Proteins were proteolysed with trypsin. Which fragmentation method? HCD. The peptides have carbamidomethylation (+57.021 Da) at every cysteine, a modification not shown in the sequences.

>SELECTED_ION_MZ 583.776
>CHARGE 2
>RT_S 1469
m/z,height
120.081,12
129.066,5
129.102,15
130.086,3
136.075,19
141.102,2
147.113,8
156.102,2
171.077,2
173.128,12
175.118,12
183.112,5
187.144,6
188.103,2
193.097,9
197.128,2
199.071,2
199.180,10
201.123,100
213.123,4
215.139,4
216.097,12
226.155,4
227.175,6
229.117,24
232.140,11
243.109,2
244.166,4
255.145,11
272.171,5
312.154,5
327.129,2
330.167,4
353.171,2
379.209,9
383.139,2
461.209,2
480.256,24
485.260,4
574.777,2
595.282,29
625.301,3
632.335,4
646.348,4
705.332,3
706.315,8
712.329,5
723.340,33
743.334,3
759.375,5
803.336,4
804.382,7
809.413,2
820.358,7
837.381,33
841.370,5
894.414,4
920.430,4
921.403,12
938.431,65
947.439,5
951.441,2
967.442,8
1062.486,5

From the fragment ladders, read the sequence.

For precursor m/z 583.776 and charge 2+: neutral mass 1165.537 Da.

Reading from the C-terminal end, the y series starts at water plus a proton (19.018):
y1 175.118: +156.100 = R
y2 232.140: +57.022 = G
y3 379.209: +147.069 = F
y4 480.256: +101.047 = T
y5 595.282: +115.026 = D
y6 723.340: +128.058 = Q
y7 837.381: +114.041 = N
y8 938.431: +101.050 = T
From the end of the y ladder to the whole peptide (MH+): 228.11 = a gap consistent with D + L/I, or E + V

b ladder from the N-terminus, baseline proton = 1.007:
b2 229.117: +228.110 = a gap consistent with D + L/I, or E + V, or M + P
b3 330.167: +101.050 = T

Putting the steps together: <228.110>TNQDTFGR. This is not a full sequence.

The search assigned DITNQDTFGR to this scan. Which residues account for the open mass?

DI accounts for the 228.110 gap (calc. 228.111).
The peptide's calculated mass is 1165.536 Da.

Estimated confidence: 0.99
Peak identities:
- a2, 201.123
- y8, 938.431
- y7, 837.381
- y6, 723.340
- y5, 595.282
- y4, 480.256
- b2, 229.117
- y1, 175.118
- imm F, 120.081
- y8-NH3, 921.403
- int(TN), 216.097
- y2, 232.140
- y3, 379.209
- y6-NH3, 706.315
- y7-NH3, 820.358
- int(IT-CO), 187.144
- b3-H2O, 312.154
- int(IT), 215.139
- b3, 330.167
- y6-H2O, 705.332
- int(TN-CO), 188.103
- y6-H2O++, 353.171
- int(IT-H2O), 197.128
- int(NQ), 243.109
- y8-NH3++, 461.209